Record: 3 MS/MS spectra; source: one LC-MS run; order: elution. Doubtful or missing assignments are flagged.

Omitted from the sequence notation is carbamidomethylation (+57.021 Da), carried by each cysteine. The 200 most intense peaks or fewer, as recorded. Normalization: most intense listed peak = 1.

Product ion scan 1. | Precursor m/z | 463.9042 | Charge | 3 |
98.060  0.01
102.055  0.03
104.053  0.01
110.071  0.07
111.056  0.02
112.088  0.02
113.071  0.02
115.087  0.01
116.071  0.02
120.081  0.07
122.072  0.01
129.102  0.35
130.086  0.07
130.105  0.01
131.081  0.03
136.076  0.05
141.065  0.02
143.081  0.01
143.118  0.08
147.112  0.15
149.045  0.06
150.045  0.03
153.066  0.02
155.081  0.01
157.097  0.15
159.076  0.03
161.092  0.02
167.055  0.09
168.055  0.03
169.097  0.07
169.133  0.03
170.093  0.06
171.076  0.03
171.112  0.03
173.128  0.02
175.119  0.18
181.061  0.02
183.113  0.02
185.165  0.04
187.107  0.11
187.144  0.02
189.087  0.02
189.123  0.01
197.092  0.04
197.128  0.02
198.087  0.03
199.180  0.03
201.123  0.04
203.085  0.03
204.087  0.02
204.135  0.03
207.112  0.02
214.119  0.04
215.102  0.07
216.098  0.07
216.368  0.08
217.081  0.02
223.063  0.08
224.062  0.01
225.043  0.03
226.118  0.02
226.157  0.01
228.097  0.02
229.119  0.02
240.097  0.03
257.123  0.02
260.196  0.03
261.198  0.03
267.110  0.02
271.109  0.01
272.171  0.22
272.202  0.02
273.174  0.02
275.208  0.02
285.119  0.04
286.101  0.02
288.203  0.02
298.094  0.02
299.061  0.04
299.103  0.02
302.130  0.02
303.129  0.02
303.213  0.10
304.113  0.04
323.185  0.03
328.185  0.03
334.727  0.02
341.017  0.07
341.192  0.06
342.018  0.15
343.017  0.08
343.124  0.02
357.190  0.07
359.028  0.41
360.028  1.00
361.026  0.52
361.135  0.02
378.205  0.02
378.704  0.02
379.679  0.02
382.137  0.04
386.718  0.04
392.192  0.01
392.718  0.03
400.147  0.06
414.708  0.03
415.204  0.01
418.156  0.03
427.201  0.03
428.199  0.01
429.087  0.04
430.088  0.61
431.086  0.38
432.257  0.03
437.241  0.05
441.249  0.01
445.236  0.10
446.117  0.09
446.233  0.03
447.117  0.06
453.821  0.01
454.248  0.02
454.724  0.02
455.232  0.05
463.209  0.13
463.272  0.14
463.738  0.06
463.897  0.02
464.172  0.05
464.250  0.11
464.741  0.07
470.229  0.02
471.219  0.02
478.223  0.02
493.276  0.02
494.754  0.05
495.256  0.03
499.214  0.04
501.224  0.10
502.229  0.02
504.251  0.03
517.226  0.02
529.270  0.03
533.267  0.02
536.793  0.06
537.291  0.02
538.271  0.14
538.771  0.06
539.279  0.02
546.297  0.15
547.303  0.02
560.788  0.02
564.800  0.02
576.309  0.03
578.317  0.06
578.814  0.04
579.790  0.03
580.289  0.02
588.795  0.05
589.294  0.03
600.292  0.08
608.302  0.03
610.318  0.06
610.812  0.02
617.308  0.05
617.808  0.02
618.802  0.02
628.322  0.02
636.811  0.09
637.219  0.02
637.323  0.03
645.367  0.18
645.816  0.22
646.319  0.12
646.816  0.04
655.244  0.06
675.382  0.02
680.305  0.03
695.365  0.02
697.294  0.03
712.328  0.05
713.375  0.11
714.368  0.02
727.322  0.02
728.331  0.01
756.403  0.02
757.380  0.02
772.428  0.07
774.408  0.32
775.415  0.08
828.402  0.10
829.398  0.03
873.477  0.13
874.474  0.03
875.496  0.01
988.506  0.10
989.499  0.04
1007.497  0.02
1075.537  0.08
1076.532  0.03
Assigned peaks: -
Call: not identified
Several fragments fit a peptide of similar m/z: VDLVCHGK (2+, m/z 464.24): y1 147.112, y2 204.135, b2 215.102, b3 328.185, y3 341.192, y4 501.224, y5 600.292, y6 713.375, y7 828.402

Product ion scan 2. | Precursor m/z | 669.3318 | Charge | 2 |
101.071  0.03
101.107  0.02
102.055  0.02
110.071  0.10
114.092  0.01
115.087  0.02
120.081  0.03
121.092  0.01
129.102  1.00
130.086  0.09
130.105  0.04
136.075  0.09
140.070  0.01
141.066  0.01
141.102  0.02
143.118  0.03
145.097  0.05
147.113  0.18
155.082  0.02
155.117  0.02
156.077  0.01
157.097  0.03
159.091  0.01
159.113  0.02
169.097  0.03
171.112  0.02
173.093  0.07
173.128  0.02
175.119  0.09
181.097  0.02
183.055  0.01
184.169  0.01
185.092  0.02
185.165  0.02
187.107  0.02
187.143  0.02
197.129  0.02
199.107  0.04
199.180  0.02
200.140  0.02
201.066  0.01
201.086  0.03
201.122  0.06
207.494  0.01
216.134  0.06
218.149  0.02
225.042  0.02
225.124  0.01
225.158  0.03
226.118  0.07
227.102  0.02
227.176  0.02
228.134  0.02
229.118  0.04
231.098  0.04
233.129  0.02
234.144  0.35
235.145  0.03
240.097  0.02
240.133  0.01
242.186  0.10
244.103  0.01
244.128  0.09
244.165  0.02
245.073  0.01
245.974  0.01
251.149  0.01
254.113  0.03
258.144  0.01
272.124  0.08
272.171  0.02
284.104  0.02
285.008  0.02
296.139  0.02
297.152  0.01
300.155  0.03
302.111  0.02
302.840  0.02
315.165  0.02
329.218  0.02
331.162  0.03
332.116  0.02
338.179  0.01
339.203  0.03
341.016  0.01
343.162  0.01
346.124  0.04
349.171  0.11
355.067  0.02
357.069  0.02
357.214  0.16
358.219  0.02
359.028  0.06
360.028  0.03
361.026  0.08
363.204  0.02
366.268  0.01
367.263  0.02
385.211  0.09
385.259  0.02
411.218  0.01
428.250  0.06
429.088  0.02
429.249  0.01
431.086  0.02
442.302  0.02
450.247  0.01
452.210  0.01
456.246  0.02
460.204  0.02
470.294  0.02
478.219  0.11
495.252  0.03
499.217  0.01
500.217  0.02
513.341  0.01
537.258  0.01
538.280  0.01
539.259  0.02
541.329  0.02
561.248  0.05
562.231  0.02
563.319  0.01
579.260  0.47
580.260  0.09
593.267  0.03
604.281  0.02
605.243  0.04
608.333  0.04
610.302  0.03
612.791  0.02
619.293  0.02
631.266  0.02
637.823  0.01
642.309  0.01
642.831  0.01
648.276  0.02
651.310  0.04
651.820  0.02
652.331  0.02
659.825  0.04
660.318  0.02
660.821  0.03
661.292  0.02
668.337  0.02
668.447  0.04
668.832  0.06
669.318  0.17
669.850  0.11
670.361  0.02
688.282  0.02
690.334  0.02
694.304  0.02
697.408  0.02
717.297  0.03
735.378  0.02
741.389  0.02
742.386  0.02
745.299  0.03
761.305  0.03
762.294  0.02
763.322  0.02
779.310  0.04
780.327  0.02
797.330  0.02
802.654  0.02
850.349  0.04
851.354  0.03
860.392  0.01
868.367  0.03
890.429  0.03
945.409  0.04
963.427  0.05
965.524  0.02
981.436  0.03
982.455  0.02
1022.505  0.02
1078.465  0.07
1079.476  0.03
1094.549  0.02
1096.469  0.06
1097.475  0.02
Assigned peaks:
b3 357.214
b2 242.186
y1 175.119
Y immonium 136.075
y8-H2O 1078.465
b4 428.250
y8 1096.469
b3-H2O 339.203
y8-H2O isotope 1079.476
b2-NH3 225.158
y7 981.436
b3 isotope 358.219
y8 isotope 1097.475
a3 329.218
a1 101.107
y4 648.276
b4 isotope 429.249
b4-NH3 411.218
Call: KLDAVYYYM[Oxidation]R (confidence 65%)

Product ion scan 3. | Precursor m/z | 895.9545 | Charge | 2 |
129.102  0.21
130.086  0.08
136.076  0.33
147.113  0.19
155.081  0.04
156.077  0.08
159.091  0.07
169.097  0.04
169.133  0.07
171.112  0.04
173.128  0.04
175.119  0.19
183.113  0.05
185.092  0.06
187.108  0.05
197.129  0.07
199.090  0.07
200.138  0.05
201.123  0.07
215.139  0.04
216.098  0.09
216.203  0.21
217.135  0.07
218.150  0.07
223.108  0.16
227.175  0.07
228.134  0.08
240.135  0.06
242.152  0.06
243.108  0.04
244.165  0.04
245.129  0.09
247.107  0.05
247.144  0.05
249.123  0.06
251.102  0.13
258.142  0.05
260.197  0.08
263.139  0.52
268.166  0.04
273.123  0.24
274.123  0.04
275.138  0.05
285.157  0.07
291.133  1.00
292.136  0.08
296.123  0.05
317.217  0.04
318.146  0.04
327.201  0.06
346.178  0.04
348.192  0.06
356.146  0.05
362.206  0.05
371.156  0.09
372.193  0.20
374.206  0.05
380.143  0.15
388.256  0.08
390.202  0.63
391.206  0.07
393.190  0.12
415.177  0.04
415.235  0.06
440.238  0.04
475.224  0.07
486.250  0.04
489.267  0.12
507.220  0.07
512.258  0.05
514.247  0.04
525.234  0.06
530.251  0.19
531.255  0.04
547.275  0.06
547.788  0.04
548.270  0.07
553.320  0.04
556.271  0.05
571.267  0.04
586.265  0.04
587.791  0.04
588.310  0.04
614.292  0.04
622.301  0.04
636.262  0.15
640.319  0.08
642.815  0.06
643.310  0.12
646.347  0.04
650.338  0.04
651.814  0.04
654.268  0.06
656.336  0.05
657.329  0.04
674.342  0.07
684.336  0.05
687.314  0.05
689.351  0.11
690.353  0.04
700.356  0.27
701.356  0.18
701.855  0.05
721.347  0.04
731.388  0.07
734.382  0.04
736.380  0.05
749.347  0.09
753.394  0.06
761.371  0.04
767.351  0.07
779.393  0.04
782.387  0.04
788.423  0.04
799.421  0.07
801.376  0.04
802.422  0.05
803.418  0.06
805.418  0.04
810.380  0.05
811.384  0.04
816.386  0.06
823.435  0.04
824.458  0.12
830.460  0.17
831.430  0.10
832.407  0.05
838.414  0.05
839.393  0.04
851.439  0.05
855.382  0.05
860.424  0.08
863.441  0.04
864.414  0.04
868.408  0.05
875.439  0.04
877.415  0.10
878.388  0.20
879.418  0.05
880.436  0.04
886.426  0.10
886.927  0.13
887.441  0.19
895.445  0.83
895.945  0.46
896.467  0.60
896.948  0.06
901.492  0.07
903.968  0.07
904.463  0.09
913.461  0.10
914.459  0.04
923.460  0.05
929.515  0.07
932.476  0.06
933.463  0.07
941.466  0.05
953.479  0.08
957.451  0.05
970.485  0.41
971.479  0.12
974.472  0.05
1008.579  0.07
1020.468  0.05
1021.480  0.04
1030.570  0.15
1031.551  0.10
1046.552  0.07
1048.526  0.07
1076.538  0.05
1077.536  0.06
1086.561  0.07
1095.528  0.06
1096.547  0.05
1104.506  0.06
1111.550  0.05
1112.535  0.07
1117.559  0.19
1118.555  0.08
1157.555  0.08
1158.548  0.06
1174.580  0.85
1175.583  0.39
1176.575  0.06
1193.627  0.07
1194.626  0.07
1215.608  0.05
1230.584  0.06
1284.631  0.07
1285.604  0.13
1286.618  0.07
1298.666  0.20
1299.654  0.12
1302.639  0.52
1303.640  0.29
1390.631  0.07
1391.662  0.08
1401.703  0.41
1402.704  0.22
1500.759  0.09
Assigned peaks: -
Call: unidentified

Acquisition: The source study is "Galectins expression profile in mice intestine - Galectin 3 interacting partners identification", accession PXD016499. Source organism: Mus musculus. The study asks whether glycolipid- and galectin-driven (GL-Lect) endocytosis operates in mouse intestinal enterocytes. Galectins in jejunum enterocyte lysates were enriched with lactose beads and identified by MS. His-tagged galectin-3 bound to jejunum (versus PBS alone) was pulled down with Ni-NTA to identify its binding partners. Recorded for this sample: strain: C57BL/6; material: jejunum enterocytes. enzyme=trypsin. For these spectra the fragmentation method was HCD.